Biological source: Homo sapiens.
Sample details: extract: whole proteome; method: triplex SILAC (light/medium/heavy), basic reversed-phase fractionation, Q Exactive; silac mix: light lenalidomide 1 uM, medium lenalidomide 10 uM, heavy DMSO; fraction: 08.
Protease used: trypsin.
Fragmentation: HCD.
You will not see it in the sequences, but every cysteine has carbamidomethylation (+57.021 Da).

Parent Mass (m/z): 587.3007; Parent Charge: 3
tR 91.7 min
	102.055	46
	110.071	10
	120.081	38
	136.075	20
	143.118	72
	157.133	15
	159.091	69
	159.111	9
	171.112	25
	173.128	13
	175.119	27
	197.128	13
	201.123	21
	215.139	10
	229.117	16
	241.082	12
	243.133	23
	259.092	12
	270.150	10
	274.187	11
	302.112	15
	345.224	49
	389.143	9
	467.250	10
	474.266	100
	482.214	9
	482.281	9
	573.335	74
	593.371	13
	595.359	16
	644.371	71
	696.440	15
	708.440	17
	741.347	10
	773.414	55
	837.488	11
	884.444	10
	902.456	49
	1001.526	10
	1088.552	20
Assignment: GLWDSLSVEEAVEAVR (99%)
Formula: C77H122N20O27
Mass error: +0.8 ppm
Matched intensity: 75%
Bond coverage: 11 of 15
Source protein: PH domain leucine-rich repeat-containing protein phosphatase 1 (PHLPP1, O60346)
Residues: 1375-1390
Protein's organism: Homo sapiens
Measured neutral mass: 1758.880 Da
Matched peaks: y1 = 175.119; y2 = 274.187; y3 = 345.224; y4 = 474.266; y5 = 573.335; y6 = 644.371; y7 = 773.414; y8 = 902.456; y9 = 1001.526; y10 = 1088.552; b2 = 171.112; y8-H2O = 884.444; a2 = 143.118; internal-SL-CO = 173.128; internal-SL = 201.123; internal-VE = 229.117; internal-EE-H2O = 241.082; internal-EE = 259.092; internal-WD = 302.112; internal-WDS = 389.143; imm E = 102.055; imm W = 159.091